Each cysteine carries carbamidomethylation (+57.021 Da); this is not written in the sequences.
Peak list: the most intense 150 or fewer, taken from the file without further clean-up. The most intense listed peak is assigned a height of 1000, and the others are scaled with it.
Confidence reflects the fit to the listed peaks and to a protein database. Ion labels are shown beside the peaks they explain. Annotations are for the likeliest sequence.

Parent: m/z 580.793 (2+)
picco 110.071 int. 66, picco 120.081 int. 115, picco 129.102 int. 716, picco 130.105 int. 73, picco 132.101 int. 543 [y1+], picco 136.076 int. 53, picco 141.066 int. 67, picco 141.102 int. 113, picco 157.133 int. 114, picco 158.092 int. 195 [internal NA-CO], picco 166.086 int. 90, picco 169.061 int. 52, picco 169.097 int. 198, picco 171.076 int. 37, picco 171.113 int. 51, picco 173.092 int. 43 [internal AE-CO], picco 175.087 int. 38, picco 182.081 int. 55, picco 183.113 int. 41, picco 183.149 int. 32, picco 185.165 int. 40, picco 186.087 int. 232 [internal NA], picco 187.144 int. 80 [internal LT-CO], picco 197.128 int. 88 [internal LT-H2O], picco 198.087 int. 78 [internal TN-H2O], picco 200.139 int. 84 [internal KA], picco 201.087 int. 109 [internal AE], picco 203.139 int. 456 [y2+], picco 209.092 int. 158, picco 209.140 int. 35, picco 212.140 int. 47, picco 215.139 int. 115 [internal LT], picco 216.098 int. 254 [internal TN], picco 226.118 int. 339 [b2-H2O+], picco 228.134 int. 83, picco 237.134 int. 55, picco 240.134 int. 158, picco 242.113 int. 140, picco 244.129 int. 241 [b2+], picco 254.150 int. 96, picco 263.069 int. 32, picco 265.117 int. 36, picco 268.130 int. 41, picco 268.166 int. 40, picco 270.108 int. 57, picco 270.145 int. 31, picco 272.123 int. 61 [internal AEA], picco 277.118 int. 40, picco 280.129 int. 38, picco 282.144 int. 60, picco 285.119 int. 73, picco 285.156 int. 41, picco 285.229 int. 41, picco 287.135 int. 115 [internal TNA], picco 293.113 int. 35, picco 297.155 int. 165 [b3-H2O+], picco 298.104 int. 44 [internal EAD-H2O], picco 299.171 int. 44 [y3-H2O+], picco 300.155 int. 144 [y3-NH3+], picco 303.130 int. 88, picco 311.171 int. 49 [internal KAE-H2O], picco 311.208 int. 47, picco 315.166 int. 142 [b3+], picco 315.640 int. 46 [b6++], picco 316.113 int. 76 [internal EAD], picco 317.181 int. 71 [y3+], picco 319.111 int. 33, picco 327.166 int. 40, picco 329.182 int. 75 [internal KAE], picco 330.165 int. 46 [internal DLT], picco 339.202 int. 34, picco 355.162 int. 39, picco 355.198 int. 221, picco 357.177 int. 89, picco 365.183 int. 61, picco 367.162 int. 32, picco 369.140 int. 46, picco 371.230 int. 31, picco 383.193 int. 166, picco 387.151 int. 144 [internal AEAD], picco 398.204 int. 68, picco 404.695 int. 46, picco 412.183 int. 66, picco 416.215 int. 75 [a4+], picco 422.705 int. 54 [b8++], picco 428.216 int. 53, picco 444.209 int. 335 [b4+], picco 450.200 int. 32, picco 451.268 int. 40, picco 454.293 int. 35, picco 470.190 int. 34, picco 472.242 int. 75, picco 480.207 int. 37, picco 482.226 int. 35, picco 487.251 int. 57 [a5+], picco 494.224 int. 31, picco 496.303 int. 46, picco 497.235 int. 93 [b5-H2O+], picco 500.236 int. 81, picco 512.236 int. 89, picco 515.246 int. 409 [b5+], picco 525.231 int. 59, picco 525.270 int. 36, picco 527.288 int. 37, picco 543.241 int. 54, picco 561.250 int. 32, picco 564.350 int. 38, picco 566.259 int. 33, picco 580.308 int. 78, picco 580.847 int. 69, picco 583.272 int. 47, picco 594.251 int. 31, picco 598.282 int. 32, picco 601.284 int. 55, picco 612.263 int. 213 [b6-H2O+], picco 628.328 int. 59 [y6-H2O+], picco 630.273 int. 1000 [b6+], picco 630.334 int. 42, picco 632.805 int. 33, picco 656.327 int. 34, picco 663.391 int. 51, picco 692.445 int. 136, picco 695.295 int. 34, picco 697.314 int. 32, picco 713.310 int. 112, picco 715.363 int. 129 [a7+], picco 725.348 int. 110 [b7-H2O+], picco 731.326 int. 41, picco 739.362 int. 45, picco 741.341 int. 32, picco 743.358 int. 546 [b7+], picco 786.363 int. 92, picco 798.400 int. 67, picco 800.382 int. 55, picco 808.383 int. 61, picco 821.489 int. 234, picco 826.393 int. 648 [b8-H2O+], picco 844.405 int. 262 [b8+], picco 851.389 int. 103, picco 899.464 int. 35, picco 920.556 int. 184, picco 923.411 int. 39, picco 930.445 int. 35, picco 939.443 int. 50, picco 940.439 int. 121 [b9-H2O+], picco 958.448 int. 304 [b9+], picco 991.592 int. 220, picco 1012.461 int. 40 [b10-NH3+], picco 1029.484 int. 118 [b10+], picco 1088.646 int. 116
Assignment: DKAEADLTNAL
Chance of being right: 99%
Mods: none
Molecular formula: C48H81N13O20
Explained intensity: 54%
Backbone bonds with an ion: 9 of 10
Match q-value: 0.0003
Source protein: Threonine--tRNA ligase, cytoplasmic (tars-1, P52709)
Residues: 513-523
Organism: Caenorhabditis elegans
Measured neutral mass: 1159.571 Da

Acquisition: Species of origin: Caenorhabditis elegans. enzyme=chymotrypsin.